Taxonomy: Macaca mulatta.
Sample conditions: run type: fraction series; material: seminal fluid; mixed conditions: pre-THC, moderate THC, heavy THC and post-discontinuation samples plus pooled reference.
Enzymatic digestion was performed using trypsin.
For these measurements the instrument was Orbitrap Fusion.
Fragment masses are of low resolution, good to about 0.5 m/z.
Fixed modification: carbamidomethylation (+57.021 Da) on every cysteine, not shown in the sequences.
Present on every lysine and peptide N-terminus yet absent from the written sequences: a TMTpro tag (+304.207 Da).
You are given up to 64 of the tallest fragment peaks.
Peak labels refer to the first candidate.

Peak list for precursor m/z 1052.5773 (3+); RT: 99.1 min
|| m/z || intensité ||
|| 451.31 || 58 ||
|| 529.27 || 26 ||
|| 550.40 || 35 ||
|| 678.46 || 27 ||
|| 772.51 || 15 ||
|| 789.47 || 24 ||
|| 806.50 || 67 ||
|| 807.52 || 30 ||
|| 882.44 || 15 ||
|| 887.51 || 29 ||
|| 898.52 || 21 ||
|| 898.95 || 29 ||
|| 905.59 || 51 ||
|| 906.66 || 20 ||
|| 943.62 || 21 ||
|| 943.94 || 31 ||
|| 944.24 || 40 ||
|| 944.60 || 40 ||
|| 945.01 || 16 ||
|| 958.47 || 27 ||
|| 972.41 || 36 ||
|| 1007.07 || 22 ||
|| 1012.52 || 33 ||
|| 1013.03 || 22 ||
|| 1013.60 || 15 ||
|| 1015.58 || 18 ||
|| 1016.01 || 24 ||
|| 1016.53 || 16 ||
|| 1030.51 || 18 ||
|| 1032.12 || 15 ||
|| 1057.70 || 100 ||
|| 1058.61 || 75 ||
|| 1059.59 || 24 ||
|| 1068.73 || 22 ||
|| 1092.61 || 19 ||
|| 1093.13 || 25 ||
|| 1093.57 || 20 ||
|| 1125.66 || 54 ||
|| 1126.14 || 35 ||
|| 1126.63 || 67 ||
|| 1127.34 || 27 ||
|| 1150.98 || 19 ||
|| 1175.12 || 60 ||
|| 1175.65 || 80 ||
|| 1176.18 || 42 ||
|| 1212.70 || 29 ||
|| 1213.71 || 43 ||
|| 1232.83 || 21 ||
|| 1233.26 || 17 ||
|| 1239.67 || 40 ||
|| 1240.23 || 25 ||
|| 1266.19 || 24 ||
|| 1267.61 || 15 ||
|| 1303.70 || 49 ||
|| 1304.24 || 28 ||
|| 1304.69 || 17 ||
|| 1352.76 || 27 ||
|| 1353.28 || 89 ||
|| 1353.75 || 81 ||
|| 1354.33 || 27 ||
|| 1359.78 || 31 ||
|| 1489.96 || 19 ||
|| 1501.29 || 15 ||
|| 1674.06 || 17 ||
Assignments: 451.31 (y1 +K), 550.40 (y2 +V), 678.46 (y3 +Q), 806.50 (y4 +Q), 905.59 (y5 +V), 1068.73 (y6 +Y), 1125.66 (y7 +G), 1212.70 (y8 +S), 1359.78 (y9 +F), 772.51 (b4), 887.51 (b5 +D), 958.47 (b6 +A), 1057.70 (b7 +V), 529.27 (b7++), 1267.61 (b9 +PL), 898.95 (b14++), 972.41 (b15++ +F), 1016.01 (b16++ +S), 1126.14 (b18++ +GY), 1175.65 (b19++ +V), 1239.67 (b20++ +Q), 1303.70 (b21++ +Q), 1353.28 (b22++ +V), 789.47 (y4-NH3), 1007.07 (b16-H2O++), 807.52 (y4 13C), 906.66 (y5 13C), 1058.61 (b7 13C)
Hits:
* THTQDAVPLTLGQ(deam)EFSGYVQQVK (about even, 60%)
* THTQDAVPLTLGQEFSGYVQQVK at M+1 (less likely, 10%)
Precursor neutral mass: 3154.710 Da